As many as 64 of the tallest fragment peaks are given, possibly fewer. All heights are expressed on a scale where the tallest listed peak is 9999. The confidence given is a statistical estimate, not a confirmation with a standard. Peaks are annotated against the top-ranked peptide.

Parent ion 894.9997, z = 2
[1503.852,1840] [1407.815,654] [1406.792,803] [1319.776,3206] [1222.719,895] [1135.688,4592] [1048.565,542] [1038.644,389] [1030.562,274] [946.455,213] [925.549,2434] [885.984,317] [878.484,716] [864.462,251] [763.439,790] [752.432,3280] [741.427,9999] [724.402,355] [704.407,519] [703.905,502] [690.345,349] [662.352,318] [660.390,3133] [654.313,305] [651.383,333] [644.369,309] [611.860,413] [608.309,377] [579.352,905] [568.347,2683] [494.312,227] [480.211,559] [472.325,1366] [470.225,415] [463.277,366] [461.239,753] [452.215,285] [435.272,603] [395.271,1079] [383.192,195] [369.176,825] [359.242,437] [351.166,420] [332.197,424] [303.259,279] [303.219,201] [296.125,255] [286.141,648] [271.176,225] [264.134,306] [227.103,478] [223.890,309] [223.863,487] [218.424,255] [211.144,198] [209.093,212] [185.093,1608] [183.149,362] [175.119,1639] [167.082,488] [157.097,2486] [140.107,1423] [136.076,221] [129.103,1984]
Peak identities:
741.43 y6
1135.69 y9
752.43 y13++
1319.78 y11
660.39 y11++
568.35 y9++
157.10 b2
925.55 y7
129.10 a2
1503.85 y13
175.12 y1
185.09 internal PS
472.33 y3
579.35 internal PSPIK[+56.0262]
1222.72 y10
369.18 internal PSPS
1406.79 y12
286.14 b3
1048.57 b10
704.41 y12++ M+1
703.91 y12++
167.08 internal PS-H2O
227.10 internal EP
359.24 y2
470.23 b5
611.86 y10++
183.15 internal PI-CO
724.40 y6-NH3
651.38 y11-H2O++
644.37 y5
654.31 b7
452.22 b5-H2O
1030.56 b10-H2O
209.09 internal EP-H2O
211.14 internal PI
383.19 b4
Rank 1: GVEPSPSPIK[+56.0262]PGDIK[+56.0262]R - probable, 90%
Mass error: +3.7 ppm | Share of listed intensity explained: 80% | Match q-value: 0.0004 | Source protein: Ubiquitin recognition factor in ER-associated degradation protein 1 (UFD1, Q92890) | Location: 241-256 | Species: Homo sapiens

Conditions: The sample derives from Homo sapiens. Proteins were digested with trypsin. Mass spectrometer: Q Exactive HF. Fragmentation method: HCD.